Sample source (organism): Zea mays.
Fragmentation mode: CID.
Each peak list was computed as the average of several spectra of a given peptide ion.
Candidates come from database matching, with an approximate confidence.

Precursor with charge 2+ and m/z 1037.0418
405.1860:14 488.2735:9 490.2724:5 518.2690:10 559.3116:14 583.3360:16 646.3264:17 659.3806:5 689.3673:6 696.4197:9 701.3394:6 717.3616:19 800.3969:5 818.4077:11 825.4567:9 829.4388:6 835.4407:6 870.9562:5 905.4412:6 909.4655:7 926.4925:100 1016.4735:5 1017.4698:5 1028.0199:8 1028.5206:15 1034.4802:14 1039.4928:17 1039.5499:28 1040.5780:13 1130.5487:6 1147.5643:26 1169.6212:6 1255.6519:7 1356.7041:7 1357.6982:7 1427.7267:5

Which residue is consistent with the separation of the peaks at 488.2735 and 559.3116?
The observed gap, 71.0381, agrees with the residue mass of alanine (A), 71.0371.

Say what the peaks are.
y4 488.27, y5 +A 559.31, y8 +GNV 829.44, y9 +P 926.49, y12 +SEI 1255.65, y13 +T 1356.70, y14 +A 1427.73, b3 +WFA 405.19, b4 +L 518.27, b5 +Q 646.33, b6 +A 717.36, b7 +T 818.41, b8 +S 905.44, b9 +E 1034.48, b10 +I 1147.56, y9-NH3 909.47, b7-H2O 800.40, b9-H2O 1016.47, a4 490.27, a6 689.37, parent-H2O 2+ 1028.02, parent-NH3 2+ 1028.52, b9-H2O isotope 1017.47, y13 isotope 1357.70

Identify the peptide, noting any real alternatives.
- WFALQATSEIPGNVANVQK [0.99]

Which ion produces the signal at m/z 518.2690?
mz=518.2690; ion=b4; description=the first 4 residues (WFAL), charge 1+

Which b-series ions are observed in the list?
b3, b4, b5, b6, b7, b8, b9 and b10.